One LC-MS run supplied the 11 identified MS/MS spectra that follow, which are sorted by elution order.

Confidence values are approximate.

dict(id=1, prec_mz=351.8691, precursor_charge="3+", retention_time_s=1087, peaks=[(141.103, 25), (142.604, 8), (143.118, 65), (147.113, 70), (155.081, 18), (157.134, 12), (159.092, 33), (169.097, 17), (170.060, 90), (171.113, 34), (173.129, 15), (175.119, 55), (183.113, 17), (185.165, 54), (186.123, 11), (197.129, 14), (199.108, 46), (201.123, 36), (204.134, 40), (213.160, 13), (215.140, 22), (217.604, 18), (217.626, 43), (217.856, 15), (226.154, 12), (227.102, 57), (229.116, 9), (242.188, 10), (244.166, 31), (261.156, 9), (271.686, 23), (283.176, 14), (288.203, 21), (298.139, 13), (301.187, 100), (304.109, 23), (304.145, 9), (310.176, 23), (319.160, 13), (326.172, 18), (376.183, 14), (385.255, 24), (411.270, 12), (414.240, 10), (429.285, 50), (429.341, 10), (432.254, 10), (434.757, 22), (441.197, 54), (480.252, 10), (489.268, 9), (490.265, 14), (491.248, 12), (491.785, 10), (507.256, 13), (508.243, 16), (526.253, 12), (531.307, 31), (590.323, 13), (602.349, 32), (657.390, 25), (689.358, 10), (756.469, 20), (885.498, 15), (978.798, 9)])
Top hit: APEVDIKGPK (0.99)
Formula: C47H80N12O15
Cleavages seen: 9 of 9
Protein: AHNAK nucleoprotein (AHNAK, A0A3Q1NE82)
Species: Bos taurus
Fragment ions:
147.113: y1
244.166: y2
301.187: y3
429.285: y4
271.686: y5^2
657.390: y6
756.469: y7
885.498: y8
491.785: y9^2
169.097: b2
298.139: b3
226.154: y2-H2O
283.176: y3-H2O
411.270: y4-H2O
141.103: a2
326.172: int. PEV
441.197: int. PEVD

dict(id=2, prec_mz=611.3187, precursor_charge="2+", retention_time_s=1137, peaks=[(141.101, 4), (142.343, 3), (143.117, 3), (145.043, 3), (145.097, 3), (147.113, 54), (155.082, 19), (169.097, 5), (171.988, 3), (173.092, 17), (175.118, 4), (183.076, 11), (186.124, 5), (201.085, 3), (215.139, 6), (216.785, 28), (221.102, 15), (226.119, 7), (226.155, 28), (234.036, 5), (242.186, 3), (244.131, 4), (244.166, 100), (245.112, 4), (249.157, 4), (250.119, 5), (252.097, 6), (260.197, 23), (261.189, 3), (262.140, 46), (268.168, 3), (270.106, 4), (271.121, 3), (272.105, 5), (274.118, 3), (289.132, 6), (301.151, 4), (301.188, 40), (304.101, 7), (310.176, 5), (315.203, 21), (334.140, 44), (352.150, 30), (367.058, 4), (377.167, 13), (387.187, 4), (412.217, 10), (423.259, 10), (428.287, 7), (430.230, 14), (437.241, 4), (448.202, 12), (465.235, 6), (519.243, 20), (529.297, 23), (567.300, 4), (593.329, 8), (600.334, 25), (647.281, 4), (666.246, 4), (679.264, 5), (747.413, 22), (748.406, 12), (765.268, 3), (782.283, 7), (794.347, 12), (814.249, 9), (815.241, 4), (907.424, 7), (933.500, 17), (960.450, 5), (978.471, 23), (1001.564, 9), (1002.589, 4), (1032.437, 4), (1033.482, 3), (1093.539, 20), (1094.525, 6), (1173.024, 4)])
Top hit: KC[Carbamidomethyl]GETAFIAPK (0.99)
Formula: C54H88N14O16S
Cleavages seen: 7 of 10
Protein: Phosphoribosylaminoimidazole carboxylase (PAICS, F1MN04)
Species: Bos taurus
Fragment ions:
147.113: y1
244.166: y2
315.203: y3
428.287: y4
933.500: y9
1093.539: y10
289.132: b2
647.281: b6
794.347: b7
978.471: b9
226.155: y2-H2O
430.230: y8-NH3^2
271.121: b2-H2O
272.105: b2-NH3

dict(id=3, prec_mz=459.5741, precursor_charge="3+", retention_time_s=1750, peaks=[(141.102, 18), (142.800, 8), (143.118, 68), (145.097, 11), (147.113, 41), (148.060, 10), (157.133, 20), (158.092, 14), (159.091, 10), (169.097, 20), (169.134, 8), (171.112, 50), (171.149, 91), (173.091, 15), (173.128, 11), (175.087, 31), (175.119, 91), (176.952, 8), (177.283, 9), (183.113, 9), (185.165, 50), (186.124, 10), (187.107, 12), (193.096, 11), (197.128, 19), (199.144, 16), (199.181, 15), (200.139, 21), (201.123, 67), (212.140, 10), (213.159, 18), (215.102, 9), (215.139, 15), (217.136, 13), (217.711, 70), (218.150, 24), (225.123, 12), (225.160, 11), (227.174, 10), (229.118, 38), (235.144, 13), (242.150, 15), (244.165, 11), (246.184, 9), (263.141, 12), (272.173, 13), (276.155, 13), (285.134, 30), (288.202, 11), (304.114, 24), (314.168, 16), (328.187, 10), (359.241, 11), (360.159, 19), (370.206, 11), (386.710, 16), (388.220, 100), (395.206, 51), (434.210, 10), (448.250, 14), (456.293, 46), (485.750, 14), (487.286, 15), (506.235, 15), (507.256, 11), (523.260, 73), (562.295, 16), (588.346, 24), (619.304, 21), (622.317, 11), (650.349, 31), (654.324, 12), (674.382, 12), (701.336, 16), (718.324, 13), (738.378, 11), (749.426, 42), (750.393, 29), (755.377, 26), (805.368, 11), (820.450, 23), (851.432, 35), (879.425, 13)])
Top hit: LQFHTGAVQGYR (0.99)
Formula: C62H93N19O17
Cleavages seen: 7 of 11
Protein: Tensin 3 (TNS3, A0A3Q1MGZ2)
Species: Bos taurus
Fragment ions:
175.119: y1
395.206: y3
523.260: y4
750.393: y7
851.432: y8
242.150: b2
314.168: b5^2
755.377: b7
158.092: y1-NH3
506.235: y4-NH3
485.750: y9-H2O^2
225.123: b2-NH3

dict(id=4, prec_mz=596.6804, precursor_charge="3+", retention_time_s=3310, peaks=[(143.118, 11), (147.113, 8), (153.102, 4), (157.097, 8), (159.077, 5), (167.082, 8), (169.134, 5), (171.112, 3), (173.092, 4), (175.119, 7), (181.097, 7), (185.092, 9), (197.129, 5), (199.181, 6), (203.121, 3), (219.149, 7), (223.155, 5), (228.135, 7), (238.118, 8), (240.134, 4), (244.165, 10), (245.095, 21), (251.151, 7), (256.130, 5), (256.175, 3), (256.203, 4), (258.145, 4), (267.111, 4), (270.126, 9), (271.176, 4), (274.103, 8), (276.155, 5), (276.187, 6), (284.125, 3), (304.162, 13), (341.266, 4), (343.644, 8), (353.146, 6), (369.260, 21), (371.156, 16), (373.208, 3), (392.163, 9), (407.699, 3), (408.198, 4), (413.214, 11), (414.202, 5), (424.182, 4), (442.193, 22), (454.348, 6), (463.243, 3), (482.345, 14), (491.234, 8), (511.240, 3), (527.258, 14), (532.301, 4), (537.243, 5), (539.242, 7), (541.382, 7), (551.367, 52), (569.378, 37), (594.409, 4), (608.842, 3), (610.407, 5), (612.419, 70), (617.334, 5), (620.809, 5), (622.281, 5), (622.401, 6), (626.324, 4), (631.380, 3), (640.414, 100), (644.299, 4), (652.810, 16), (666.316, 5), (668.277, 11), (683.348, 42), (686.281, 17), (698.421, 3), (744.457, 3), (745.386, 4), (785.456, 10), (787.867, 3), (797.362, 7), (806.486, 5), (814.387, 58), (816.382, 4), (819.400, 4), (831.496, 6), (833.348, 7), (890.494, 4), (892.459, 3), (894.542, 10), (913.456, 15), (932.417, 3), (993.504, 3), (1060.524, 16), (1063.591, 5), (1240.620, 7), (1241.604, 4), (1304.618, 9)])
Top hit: KLFTAESLIGLKNPEK (0.90)
Formula: C82H138N20O24
Cleavages seen: 5 of 15
Protein: Coatomer subunit delta (ARCN1, P53619)
Species: Bos taurus
Fragment ions:
147.113: y1
276.155: y2
373.208: y3
785.456: y7
890.494: b8
258.145: y2-H2O
Further peaks fit a co-eluting peptide: HLEINPDHSIIETLR, 3+, precursor 596.32. Ions: y1 175.119, b2 251.151, y5 631.380, y6 744.457, b7 819.400, y7 831.496

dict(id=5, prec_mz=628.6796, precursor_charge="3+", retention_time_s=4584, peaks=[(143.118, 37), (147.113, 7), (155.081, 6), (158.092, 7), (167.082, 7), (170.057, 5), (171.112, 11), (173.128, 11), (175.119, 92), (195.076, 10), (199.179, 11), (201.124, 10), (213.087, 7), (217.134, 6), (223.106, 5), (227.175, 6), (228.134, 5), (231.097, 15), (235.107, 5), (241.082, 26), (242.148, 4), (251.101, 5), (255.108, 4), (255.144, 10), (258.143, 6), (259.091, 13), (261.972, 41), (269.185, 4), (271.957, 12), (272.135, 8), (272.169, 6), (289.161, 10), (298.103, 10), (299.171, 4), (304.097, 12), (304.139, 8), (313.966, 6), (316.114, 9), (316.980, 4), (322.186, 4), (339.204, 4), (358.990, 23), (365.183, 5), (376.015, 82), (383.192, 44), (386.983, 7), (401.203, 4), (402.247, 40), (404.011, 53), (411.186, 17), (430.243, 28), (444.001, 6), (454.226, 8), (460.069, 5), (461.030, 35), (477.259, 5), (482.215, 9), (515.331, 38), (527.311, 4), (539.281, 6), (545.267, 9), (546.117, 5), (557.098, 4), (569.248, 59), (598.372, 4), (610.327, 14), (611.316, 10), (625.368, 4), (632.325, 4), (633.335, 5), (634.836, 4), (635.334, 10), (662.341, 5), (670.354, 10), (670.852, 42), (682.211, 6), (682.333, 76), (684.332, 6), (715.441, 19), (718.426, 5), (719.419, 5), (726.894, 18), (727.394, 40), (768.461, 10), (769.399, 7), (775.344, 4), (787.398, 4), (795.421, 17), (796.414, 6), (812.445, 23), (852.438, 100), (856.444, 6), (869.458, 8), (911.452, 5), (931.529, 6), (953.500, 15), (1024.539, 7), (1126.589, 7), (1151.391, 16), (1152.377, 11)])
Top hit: KVLEGLQYPFAVTSFGK (0.85); none of these (0.15)
Formula: C90H138N20O24
Cleavages seen: 6 of 16
Protein: Nidogen-1 (NID1, A6QNS6)
Species: Bos taurus
Fragment ions:
147.113: y1
539.281: y5
856.444: y8
953.500: y9
477.259: y9^2
527.311: b5
768.461: b7
931.529: b8
869.458: b16^2
670.354: y12-H2O^2
670.852: y12-NH3^2

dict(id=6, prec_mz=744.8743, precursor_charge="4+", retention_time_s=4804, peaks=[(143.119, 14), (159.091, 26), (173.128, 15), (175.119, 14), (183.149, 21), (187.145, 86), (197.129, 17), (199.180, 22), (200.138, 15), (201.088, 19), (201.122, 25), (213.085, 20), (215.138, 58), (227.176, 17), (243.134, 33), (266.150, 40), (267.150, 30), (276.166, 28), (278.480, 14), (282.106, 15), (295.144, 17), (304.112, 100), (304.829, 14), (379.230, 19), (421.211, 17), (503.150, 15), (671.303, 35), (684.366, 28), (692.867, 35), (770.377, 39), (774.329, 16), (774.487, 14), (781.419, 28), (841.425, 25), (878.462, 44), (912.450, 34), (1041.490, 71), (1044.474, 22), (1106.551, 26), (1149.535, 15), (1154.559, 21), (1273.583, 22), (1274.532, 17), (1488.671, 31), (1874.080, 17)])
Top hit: AREDAQVAAEILEIADTTSGDKSSLETR (0.90)
Formula: C122H206N36O50
Cleavages seen: 8 of 27
Protein: Annexin A6 (ANXA6, P79134)
Species: Bos taurus
Fragment ions:
175.119: y1
276.166: y2
671.303: b6
770.377: b7
841.425: b8
421.211: b8^2
912.450: b9
1041.490: b10
1154.559: b11

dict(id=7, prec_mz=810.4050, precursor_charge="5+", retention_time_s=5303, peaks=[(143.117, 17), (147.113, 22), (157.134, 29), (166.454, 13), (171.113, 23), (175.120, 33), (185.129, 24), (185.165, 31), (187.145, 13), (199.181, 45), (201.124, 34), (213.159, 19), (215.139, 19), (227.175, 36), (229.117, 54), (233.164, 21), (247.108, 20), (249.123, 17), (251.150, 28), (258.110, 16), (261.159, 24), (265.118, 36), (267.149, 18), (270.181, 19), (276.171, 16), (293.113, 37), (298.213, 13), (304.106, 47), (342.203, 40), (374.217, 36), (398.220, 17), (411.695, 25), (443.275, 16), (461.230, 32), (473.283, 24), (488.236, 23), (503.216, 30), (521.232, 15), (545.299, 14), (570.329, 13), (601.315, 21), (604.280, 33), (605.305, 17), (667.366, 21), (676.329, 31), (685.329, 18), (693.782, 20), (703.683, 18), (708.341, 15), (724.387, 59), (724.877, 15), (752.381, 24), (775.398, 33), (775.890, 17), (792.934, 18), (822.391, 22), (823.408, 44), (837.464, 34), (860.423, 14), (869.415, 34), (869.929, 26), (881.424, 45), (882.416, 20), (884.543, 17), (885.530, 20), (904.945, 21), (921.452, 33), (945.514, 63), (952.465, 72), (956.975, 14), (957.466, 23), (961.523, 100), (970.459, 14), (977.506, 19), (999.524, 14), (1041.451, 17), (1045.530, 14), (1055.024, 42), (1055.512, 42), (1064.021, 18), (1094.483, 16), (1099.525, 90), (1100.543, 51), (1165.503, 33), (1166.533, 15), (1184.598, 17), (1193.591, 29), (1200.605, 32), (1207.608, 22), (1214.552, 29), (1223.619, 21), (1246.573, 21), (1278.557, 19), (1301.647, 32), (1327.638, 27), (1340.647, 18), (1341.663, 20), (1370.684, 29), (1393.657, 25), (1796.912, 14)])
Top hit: DDRLGQHVPTLHPTSEELTIAGMTFTTFDLGGHVQAR (0.99)
Formula: C176H275N51O57S
Cleavages seen: 18 of 36
Protein: Small COPII coat GTPase SAR1B (SAR1B, Q3T0T7)
Species: Bos taurus
Fragment ions:
175.120: y1
374.217: y3
473.283: y4
667.366: y6
724.387: y7
837.464: y8
1200.605: y11
1301.647: y12
724.877: y13^2
775.398: y14^2
869.415: y16^2
904.945: y17^2
685.329: b6
822.391: b7
411.695: b7^2
921.452: b8
461.230: b8^2
956.975: b17^2
1064.021: b19^2
1184.598: b22^2
860.423: y16-H2O^2
952.465: y18-H2O^2
775.890: b14-NH3^2
1055.024: b19-H2O^2
1055.512: b19-NH3^2

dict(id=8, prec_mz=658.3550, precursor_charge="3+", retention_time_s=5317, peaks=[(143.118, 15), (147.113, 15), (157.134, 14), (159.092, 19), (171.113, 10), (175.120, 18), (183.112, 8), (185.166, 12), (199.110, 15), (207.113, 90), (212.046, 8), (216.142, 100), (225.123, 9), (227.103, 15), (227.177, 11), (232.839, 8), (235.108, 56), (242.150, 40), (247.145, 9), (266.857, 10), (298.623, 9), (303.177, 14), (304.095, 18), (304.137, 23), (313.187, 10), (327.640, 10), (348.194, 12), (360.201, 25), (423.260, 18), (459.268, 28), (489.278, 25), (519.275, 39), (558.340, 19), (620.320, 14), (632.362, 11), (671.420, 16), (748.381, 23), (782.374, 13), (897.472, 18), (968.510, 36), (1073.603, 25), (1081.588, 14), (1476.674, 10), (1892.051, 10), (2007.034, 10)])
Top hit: FVSC[Carbamidomethyl]LLEQPEVLVVGAGR (0.90)
Formula: C88H145N23O26S
Cleavages seen: 7 of 17
Protein: Rab3 GTPase-activating protein catalytic subunit (RAB3GAP1, A0A3Q1MFP2)
Species: Bos taurus
Fragment ions:
175.120: y1
303.177: y3
360.201: y4
459.268: y5
558.340: y6
671.420: y7
247.145: b2

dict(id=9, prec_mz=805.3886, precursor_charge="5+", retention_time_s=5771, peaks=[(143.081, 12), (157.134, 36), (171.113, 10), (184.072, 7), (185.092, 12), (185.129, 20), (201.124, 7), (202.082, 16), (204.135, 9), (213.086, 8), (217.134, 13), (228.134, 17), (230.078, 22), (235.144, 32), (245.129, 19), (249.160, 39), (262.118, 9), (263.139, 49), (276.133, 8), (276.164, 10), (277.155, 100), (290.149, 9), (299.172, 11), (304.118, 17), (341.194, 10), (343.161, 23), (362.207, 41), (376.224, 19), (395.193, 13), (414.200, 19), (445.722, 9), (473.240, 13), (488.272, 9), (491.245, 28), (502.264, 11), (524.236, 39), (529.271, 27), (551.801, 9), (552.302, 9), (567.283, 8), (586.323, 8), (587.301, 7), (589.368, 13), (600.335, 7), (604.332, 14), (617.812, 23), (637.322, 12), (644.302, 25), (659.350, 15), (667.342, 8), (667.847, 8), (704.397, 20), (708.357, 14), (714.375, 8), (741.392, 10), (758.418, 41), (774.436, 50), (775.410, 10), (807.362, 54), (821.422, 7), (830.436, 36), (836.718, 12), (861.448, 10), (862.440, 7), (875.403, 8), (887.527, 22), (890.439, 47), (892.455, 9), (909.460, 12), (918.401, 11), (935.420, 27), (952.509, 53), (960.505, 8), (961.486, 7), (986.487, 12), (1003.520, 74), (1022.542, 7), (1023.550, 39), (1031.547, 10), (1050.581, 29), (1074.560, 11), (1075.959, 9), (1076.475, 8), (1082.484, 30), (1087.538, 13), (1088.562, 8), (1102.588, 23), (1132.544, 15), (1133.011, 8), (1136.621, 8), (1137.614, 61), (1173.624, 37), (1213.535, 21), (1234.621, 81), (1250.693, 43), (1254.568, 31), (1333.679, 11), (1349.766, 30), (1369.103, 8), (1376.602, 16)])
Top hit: AAFNSGKVDIVAINDPFIDLHYM[Oxidation]VYMFQYDSTHGK (0.98)
Formula: C184H268N44O54S2
Cleavages seen: 19 of 34
Fragment ions:
204.135: y2
341.194: y3
529.271: y5
644.302: y6
807.362: y7
935.420: y8
1082.484: y9
1213.535: y10
1376.602: y11
1075.959: y17^2
1254.568: y20^2
836.718: y20^3
1369.103: y22^2
143.081: b2
290.149: b3
775.410: b8
890.439: b9
445.722: b9^2
1003.520: b10
502.264: b10^2
1102.588: b11
551.801: b11^2
1173.624: b12
918.401: y8-NH3
986.487: b10-NH3
862.440: a9
299.172: int. AIN
343.161: int. IND
414.200: int. AIND
473.240: int. DPFI
586.323: int. PFIDL
552.302: b11^2+i

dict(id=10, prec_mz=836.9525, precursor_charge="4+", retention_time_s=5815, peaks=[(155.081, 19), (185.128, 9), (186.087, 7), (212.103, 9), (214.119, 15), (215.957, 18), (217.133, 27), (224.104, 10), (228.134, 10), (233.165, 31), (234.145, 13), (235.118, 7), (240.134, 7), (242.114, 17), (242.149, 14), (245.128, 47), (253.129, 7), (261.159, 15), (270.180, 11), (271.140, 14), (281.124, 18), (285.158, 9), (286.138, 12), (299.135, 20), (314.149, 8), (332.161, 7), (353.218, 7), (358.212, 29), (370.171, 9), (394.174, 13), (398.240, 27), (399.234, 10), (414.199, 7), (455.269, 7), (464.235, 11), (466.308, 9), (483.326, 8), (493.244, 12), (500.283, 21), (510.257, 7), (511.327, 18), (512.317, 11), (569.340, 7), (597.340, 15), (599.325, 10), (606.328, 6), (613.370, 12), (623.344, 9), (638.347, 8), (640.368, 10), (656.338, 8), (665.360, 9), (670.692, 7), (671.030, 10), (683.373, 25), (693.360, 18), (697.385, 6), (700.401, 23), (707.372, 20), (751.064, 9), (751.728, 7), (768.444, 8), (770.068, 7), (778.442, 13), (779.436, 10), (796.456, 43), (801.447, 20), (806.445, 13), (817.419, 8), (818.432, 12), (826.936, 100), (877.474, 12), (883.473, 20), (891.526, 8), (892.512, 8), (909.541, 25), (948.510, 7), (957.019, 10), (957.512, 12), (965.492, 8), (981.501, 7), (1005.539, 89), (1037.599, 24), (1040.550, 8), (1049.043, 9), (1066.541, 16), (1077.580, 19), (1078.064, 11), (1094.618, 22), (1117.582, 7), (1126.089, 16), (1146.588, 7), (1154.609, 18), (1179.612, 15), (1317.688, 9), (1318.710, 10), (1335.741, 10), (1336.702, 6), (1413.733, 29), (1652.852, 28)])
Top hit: LGVQLGDLLQGPGSPFLPAAPHLTEPFKTESK (0.99)
Formula: C154H242N38O45
Cleavages seen: 20 of 31
Protein: Protein tyrosine phosphatase receptor type N2 (PTPRN2, F1MDF8)
Species: Bos taurus
Fragment ions:
234.145: y2
464.235: y4
965.492: y8
1066.541: y9
1179.612: y10
1413.733: y12
707.372: y12^2
1652.852: y15
826.936: y15^2
883.473: y16^2
957.019: y17^2
638.347: y17^3
1005.539: y18^2
670.692: y18^3
1049.043: y19^2
1077.580: y20^2
1126.089: y21^2
751.064: y21^3
1154.609: y22^2
770.068: y22^3
270.180: b3
398.240: b4
511.327: b5
683.373: b7
796.456: b8
909.541: b9
1037.599: b10
1094.618: b11
1335.741: b14
224.104: y4-NH3^2
818.432: y7-H2O
948.510: y17-NH3^2
1040.550: y19-NH3^2
1117.582: y21-NH3^2
665.360: b7-H2O
778.442: b8-H2O
779.436: b8-NH3
891.526: b9-H2O
892.512: b9-NH3
1318.710: b14-NH3
483.326: a5
155.081: int. GP
186.087: int. QG
212.103: int. GPG
217.133: int. PF-CO
228.134: int. VQ
233.165: int. FL-CO
235.118: int. PH
240.134: int. PAA
242.114: int. PGS
242.149: int. QL
245.128: int. PF
261.159: int. FL
285.158: int. GVQ
286.138: int. LGD
299.135: int. GPGS
314.149: int. SPF-H2O
332.161: int. SPF
353.218: int. LPAA
358.212: int. PFL
414.199: int. QLGD
597.340: int. PFLPAA
671.030: y18^3+i

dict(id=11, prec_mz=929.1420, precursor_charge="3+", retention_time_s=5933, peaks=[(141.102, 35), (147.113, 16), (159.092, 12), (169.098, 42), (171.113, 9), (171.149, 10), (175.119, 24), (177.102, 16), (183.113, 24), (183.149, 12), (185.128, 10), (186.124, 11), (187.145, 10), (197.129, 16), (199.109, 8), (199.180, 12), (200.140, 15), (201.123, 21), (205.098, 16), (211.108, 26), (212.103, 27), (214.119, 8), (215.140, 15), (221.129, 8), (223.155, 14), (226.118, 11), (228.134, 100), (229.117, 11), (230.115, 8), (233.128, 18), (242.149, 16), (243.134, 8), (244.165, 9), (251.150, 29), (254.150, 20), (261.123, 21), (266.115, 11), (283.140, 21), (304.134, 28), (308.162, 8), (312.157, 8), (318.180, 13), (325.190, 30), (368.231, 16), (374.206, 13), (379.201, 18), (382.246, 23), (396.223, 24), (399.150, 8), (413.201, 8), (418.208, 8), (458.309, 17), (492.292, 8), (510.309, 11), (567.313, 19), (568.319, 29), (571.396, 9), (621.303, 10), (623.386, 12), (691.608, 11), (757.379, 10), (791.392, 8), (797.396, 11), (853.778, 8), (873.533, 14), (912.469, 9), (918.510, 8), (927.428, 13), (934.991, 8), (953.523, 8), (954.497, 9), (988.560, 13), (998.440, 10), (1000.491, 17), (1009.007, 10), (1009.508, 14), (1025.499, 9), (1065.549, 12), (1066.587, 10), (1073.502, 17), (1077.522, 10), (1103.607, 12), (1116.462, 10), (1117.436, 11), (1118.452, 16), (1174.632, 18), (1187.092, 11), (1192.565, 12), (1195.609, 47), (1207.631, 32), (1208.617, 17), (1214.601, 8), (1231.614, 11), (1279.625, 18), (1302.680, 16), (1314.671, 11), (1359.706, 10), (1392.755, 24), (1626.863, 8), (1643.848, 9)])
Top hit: INPAPYLTC[Carbamidomethyl]ESFPHAVDHILQHLL (0.99)
Formula: C128H193N33O35S
Cleavages seen: 12 of 23
Protein: Haloacid dehalogenase-like hydrolase domain-containing protein 2 (HDHD2, Q3ZCH9)
Species: Bos taurus
Fragment ions:
382.246: y3
510.309: y4
623.386: y5
873.533: y7
988.560: y8
1392.755: y12
1626.863: y14
1009.007: y17^2
1065.549: y18^2
1195.609: y20^2
1279.625: y22^2
228.134: b2
325.190: b3
396.223: b4
492.292: y4-H2O
1000.491: y17-NH3^2
1187.092: y20-NH3^2
211.108: b2-NH3
308.162: b3-NH3
379.201: b4-NH3
1073.502: b19-NH3^2
200.140: a2
368.231: a4
283.140: int. NPA
374.206: int. PYL
1009.508: y17^2+i

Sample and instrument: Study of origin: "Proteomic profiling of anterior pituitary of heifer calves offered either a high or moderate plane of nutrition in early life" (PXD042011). The origin of the sample is Bos taurus. Recorded for this sample: material: anterior pituitary; time: 21 weeks of age. Peptides were generated by digestion with trypsin. MS instrument: Q Exactive HF | fragmentation: HCD.